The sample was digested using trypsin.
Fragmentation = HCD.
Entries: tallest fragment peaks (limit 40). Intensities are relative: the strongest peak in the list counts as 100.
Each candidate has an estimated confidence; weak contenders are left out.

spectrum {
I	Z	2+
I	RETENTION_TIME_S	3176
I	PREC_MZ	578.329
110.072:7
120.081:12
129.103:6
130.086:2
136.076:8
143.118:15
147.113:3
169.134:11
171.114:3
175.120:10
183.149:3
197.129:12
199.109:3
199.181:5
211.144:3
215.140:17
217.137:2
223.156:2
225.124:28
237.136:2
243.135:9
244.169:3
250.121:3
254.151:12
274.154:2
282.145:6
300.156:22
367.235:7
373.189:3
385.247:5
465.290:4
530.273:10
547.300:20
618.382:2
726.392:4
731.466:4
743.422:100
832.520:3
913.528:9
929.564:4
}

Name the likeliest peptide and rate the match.
1. ELGIPVPFQR (near certain)

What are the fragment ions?
175.12 y1
547.30 y4
743.42 y6
913.53 y8
243.14 b2
300.16 b3
530.27 y4-NH3
726.39 y6-NH3
225.12 b2-H2O
282.15 b3-H2O
215.14 a2
143.12 internal LG-CO
169.13 internal PV-CO
171.11 internal LG
183.15 internal IP-CO
197.13 internal PV
211.14 internal IP
367.24 internal GIPV
373.19 internal PFQ
120.08 immonium F

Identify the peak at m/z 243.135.
The ion b2 accounts for m/z 243.135: the first 2 residues (EL), charge 1+.

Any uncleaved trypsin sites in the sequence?
Missed cleavages: none.